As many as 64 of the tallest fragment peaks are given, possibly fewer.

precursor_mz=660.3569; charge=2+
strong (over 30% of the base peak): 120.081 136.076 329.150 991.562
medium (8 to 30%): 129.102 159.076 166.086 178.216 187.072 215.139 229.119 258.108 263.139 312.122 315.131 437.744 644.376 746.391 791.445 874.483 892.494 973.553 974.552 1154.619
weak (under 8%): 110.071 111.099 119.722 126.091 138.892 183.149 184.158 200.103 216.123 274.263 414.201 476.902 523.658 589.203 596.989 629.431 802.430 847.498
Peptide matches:
- KVYGPVFTVYF (secure, 99%)
Modified residues: none
Chemical formula: C68H94N12O15
Calculated mass: 1318.6962 Da
Error: +2.3 ppm
Intensity explained: 62%
Precursor neutral mass: 1318.699 Da
Stretches of unproven order: K1-V6
Ion assignments:
mz,ion
136.076,Y immonium
991.562,b9
329.150,y2
120.081,F immonium
874.483,b8-18
166.086,y1
892.494,b8
263.139,internal-VY
644.376,b6
974.552,b9-18 isotope
791.445,b7
973.553,b9-18
437.744,b8-18^2+
1154.619,b10

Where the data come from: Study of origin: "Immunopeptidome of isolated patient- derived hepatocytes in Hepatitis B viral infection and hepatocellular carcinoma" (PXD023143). This sample is of Homo sapiens origin. No protease digestion was performed before the peptides were measured. Peptides were fragmented with HCD and the spectra were recorded on Orbitrap Fusion Lumos.